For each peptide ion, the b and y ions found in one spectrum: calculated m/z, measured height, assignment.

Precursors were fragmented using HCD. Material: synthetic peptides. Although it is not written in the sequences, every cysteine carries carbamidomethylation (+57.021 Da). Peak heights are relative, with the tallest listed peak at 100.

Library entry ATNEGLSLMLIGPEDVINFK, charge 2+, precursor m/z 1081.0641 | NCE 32
147.113 6 y1
173.092 2 b2
287.135 5 b3
294.181 12 y2
408.224 35 y3
416.178 8 b4
473.199 6 b5
521.308 27 y4
586.283 7 b6
620.377 19 y5
673.315 7 b7
735.404 11 y6
786.399 6 b8
864.446 4 y7
917.440 5 b9
961.499 25 y8
1018.520 100 y9
1030.524 6 b10
1131.604 40 y10
1244.688 29 y11
1375.729 34 y12
1488.813 14 y13
1575.845 15 y14
1688.929 3 y15
1745.951 5 y16

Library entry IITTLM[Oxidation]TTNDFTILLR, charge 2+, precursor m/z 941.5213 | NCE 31
175.119 20 y1
227.175 51 b2
288.203 18 y2
328.223 17 b3
401.287 42 y3
429.271 20 b4
514.371 17 y4
542.355 6 b5
615.419 20 y5
670.848 8 y11 2+
689.390 3 b6
727.390 4 y12 2+
762.487 34 y6
790.438 1 b7
828.437 2 y14 2+
877.514 20 y7
891.486 1 b8
991.557 43 y8
1092.605 61 y9
1120.555 1 b10
1193.652 100 y10
1340.688 57 y11
1453.772 15 y12
1554.820 7 y13
1655.867 7 y14

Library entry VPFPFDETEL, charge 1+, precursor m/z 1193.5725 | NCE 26
197.128 3 b2
344.197 5 b3
362.192 1 y3
441.250 3 b4
588.318 8 b5
703.345 23 b6
753.330 1 y6
832.388 30 b7
850.383 100 y7
933.435 17 b8
997.451 26 y8
1062.478 34 b9
1094.504 27 y9

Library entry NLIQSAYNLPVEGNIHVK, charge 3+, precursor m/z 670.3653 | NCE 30
147.113 4 y1
228.134 32 b2
341.218 18 b3
383.240 11 y3
496.780 26 y9 2+
553.322 3 y10 2+
667.389 12 y6
790.409 8 b7
796.431 19 y7
895.500 12 y8
904.452 3 b8
992.552 100 y9
1105.636 6 y10
1219.679 4 y11

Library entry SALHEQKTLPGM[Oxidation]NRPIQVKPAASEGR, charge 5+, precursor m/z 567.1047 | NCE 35
159.076 10 b2
175.119 5 y1
232.140 10 y2
272.160 2 b3
344.175 42 y7 2+
361.183 3 y3
369.205 3 b10 3+
397.711 2 b7 2+
408.222 5 y8 2+
409.219 8 b4
448.235 18 b8 2+
504.777 9 b9 2+
519.252 25 y5
527.272 2 b14 3+
538.262 11 b5
576.305 5 y16 3+
590.289 21 y6
597.317 4 b16 3+
608.656 43 y17 3+
640.004 9 b17 3+
646.351 6 y18 3+
666.321 11 b6
687.342 100 y7
790.404 2 b14 2+
794.416 8 b7
795.434 4 b22 3+
815.437 5 y8
863.954 4 y16 2+
895.463 6 b8
895.473 6 b16 2+
912.481 10 y17 2+
959.502 6 b17 2+
1008.547 3 b9

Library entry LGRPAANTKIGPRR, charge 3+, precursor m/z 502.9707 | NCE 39
171.113 10 b2
175.119 100 y1
243.151 8 y4 2+
299.693 7 y5 2+
327.214 23 b3
414.264 5 y7 2+
485.294 18 y4
506.804 7 y9 2+
511.809 4 b10 2+
542.323 9 y10 2+
566.341 9 b6
590.849 54 y11 2+
598.378 12 y5
666.897 4 b13 2+
680.384 23 b7
781.432 11 b8
909.526 7 b9

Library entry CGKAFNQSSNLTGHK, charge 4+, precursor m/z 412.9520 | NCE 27
147.113 12 y1
218.059 4 b2
221.624 9 y4 2+
278.166 6 y5 2+
284.172 16 y2
335.188 5 y6 2+
339.655 12 b6 2+
341.193 41 y3
346.154 5 b3
378.704 10 y7 2+
403.684 20 b7 2+
417.191 11 b4
422.220 20 y8 2+
442.241 100 y4
447.200 15 b8 2+
486.249 3 y9 2+
490.716 2 b9 2+
496.923 3 y14 3+
547.738 7 b10 2+
555.325 23 y5
564.260 24 b5
604.280 4 b11 2+
669.368 13 y6
678.303 13 b6
756.400 8 y7
806.361 6 b7
843.432 8 y8
893.393 2 b8
980.425 3 b9
1094.468 3 b10

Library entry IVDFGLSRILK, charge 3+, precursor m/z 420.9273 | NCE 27
147.113 13 y1
213.160 18 b2
260.197 5 y2
308.711 1 y5 2+
328.187 3 b3
365.253 2 y6 2+
373.281 1 y3
393.763 12 y7 2+
444.751 1 b8 2+
467.298 46 y8 2+
501.293 1 b9 2+
524.811 100 y9 2+
529.382 2 y4
532.277 1 b5
574.345 53 y10 2+
616.414 11 y5
729.498 4 y6
786.520 20 y7
888.494 2 b8
933.588 4 y8
1001.578 2 b9
1048.615 2 y9

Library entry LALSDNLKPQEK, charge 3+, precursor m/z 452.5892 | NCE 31
147.113 21 y1
185.128 55 b2
276.155 9 y2
298.213 1 b3
371.727 1 y6 2+
404.214 3 y3
428.748 13 y7 2+
486.261 21 y8 2+
501.267 74 y4
529.777 89 y9 2+
586.320 100 y10 2+
614.314 5 b6
621.838 62 y11 2+
629.362 25 y5
742.446 9 y6
856.489 9 y7
971.516 10 y8
1058.548 18 y9